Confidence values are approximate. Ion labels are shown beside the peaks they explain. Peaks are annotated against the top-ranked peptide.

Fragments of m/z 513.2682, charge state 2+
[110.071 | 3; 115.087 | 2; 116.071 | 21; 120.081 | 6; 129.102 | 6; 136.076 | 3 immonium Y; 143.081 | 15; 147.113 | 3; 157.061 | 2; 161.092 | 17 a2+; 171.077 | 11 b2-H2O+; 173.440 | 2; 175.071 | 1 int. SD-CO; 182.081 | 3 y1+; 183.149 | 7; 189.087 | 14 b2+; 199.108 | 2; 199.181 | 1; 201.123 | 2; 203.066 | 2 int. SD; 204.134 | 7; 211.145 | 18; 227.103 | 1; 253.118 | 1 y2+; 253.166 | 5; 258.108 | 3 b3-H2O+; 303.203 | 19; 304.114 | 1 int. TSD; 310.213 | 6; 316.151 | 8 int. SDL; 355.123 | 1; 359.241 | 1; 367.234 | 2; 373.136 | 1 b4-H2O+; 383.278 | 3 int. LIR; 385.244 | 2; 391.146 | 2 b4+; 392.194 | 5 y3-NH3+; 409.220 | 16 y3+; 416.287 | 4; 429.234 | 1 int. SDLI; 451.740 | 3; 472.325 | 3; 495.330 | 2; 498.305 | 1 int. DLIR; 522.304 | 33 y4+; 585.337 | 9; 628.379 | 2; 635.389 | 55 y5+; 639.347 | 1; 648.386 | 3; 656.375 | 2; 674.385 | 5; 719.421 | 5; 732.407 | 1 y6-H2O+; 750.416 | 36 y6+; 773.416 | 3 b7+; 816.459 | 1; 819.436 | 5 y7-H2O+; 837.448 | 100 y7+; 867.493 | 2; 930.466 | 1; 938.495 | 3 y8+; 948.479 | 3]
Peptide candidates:
  STSDLIRAY | 99%
Modifications: none
Formula: C44H72N12O16
Precursor neutral mass: 1024.522 Da
Order not fixed by the main ion series: none

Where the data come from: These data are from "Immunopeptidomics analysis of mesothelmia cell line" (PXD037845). The sample was obtained from Homo sapiens. No protease step here; the peptides were measured undigested. Acquisition was done on Orbitrap Fusion.